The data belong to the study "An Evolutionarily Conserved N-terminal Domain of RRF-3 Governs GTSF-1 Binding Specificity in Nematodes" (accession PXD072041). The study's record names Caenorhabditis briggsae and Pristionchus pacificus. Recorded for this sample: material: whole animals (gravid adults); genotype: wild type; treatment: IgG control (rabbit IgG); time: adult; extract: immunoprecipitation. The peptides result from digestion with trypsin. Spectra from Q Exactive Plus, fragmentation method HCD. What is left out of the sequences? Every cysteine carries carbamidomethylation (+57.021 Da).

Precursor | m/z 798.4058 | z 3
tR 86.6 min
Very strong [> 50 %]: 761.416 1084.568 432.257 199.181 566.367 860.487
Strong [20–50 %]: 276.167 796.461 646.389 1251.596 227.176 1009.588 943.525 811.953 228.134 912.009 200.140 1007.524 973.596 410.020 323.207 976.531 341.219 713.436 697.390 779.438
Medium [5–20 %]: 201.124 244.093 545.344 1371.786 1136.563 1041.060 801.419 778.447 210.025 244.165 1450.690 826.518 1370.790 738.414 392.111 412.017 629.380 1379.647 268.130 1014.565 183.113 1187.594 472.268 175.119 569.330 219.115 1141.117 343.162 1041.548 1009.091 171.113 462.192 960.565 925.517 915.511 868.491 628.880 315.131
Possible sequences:
1. QVLIDQVFAQDEM[+15.9949]VDTIGVTR [99%]
Mods: oxidation on M13 | Calculated mass: 2392.1944 Da | Bonds covered: 17 of 20 | Measured neutral mass: 2392.196 Da | Order not shown by the fragments: Q1-V2, I4-D5, G18-V19
Interpreted peaks:
m/z 761.416: y7
m/z 432.257: y4
m/z 199.181: int(LI-CO)
m/z 860.487: y8
m/z 276.167: y2
m/z 796.461: b7
m/z 646.389: y6
m/z 1251.596: y11
m/z 227.176: int(LI)
m/z 943.525: b8
m/z 228.134: b2
m/z 200.140: a2
m/z 1007.524: y9
m/z 323.207: b3-H2O
m/z 341.219: b3
m/z 697.390: b6
m/z 779.438: b7-NH3
m/z 201.124: int(VT)
m/z 244.093: int(DQ)
m/z 545.344: y5
m/z 1136.563: y10
m/z 778.447: b7-H2O
m/z 1450.690: y13
m/z 392.111: int(DEM[+15.9949])
m/z 1379.647: y12
m/z 1014.565: b9
m/z 183.113: int(VT-H2O)
m/z 1187.594: y11-CH4SO
m/z 175.119: y1
m/z 569.330: b5
m/z 219.115: int(FA)
m/z 343.162: int(DQV)
m/z 171.113: int(IG)
m/z 925.517: b8-H2O
m/z 315.131: int(AQD)